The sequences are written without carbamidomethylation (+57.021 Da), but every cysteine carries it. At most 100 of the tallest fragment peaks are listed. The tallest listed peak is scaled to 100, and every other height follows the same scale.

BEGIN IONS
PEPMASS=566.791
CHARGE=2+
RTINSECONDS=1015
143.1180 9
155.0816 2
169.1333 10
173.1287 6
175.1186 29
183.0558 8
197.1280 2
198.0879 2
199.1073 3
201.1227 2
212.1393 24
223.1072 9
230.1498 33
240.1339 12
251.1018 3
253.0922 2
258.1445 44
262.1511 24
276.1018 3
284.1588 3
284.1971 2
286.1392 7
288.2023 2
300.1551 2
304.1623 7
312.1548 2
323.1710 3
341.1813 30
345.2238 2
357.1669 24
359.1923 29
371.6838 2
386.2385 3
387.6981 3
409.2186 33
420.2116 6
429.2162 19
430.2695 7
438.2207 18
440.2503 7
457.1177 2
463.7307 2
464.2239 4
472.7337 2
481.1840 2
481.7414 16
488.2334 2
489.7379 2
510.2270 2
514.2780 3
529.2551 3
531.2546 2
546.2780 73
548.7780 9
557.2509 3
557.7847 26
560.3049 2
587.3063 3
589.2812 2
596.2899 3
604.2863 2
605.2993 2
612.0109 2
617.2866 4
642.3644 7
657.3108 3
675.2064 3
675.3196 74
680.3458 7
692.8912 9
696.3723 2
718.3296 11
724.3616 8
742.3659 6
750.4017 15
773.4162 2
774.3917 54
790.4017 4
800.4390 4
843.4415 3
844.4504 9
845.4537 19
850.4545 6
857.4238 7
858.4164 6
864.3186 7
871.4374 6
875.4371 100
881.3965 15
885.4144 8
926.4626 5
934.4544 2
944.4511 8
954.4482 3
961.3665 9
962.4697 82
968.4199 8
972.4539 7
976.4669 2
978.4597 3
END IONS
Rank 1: [Acetyl]-KSTVEHFSR (0.98)
Elemental formula: C49H77N15O16 | Calculated monoisotopic mass: 1131.5673 Da | Explained intensity: 68% | Backbone bonds with an ion: 8 of 8 | Protein match: Protein Jade-3 (JADE3, Q92613) | Residues: 706-714 | Protein's organism: Homo sapiens | Observed mass: 1131.567 Da
Labelled peaks:
143.1180 → a1
173.1287 → int(TV-CO)
175.1186 → y1
201.1227 → int(TV)
230.1498 → a2
240.1339 → b2-H2O
258.1445 → b2
262.1511 → y2
341.1813 → b3-H2O
359.1923 → b3
387.6981 → y6 2+
409.2186 → y3
429.2162 → y7-H2O 2+
438.2207 → y7 2+
440.2503 → b4-H2O
472.7337 → y8-H2O 2+
481.7414 → y8 2+
529.2551 → y4-NH3
546.2780 → y4
557.7847 → parent-H2O 2+
587.3063 → b5
657.3108 → y5-H2O
675.3196 → y5
696.3723 → a6
724.3616 → b6
774.3917 → y6
843.4415 → a7
857.4238 → y7-H2O
858.4164 → y7-NH3
871.4374 → b7
875.4371 → y7
944.4511 → y8-H2O
962.4697 → y8

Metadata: The sample under study is from Homo sapiens. Sample conditions: run type: fraction series; strain: Jurkat; material: cell lysate; extract: ubiquitinated peptides (COFRADIC enrichment); method: Q Exactive. Enzyme: trypsin. Fragmented using HCD.